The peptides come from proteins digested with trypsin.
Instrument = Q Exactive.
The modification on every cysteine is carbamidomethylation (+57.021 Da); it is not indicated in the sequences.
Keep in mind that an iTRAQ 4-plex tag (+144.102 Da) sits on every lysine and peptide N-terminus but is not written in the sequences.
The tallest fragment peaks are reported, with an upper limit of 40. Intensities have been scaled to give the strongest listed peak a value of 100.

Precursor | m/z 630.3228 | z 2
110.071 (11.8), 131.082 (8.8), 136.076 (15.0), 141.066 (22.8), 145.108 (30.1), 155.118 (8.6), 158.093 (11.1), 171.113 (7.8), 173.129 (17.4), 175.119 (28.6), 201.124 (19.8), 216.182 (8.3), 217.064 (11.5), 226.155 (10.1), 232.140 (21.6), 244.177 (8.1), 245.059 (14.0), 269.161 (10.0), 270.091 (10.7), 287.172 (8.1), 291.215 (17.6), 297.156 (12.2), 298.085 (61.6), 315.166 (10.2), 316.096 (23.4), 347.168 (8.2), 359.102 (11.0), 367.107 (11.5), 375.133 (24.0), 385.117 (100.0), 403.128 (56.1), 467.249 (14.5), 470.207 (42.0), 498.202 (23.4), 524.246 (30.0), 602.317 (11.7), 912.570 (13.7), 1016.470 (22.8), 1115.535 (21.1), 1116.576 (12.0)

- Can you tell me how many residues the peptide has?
  Its length is 9 residues.

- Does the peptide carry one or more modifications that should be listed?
  None.

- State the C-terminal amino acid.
  R, that is, arginine.

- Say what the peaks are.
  [(175.119, "y1 +R"), (232.140, "y2 +G"), (524.246, "y4 +YE"), (1016.470, "y8"), (244.177, "b1 +V"), (158.093, "y1-NH3"), (216.182, "a1"), (136.076, "imm(Y)"), (145.108, "tag ion")]

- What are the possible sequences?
  VTYIDYEGR
Confidence in the match: 0.99
Competing matches: none close

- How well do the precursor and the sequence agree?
  By calculation the m/z is 630.3231, which means an error of -0.4 ppm.

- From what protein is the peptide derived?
  Cleavage and polyadenylation specificity factor subunit 2 (Cpsf2, O35218), residues 535 to 543.

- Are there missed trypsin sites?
  Zero.